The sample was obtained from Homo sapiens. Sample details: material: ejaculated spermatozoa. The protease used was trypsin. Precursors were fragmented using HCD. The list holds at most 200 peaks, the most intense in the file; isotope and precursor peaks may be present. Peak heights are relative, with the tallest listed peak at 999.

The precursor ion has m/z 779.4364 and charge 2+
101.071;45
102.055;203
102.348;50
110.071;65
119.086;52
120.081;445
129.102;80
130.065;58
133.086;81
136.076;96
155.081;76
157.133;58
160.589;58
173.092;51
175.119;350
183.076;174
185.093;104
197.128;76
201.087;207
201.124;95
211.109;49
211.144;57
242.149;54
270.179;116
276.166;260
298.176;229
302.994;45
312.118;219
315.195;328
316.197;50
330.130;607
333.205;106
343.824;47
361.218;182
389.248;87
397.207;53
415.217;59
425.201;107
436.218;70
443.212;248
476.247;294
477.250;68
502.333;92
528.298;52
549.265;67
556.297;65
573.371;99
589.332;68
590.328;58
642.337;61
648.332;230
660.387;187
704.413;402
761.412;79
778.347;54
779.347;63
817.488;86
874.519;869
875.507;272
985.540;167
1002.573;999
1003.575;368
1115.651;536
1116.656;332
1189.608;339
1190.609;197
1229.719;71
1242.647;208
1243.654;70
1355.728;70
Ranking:
1. EAEIIQGIMALLTR (confidence 99%)
Mods: none
Monoisotopic mass: 1556.8596 Da
Precursor mass error: -0.9 ppm
Source protein: Tektin-1 (TEKT1, Q969V4)
Position in protein: 139-152
Annotation:
101.071: immonium Q
102.055: a1
173.092: a2
175.119: y1
183.076: b2-H2O
201.087: b2
242.149: IQ internal
276.166: y2
312.118: b3-H2O
330.130: b3
389.248: y3
415.217: a4
425.201: b4-H2O
443.212: b4
502.333: y4
528.298: a5
556.297: b5
573.371: y5
704.413: y6
817.488: y7
874.519: y8
985.540: y9-NH3
1002.573: y9
1003.575: y9 13C
1115.651: y10
1116.656: y10 13C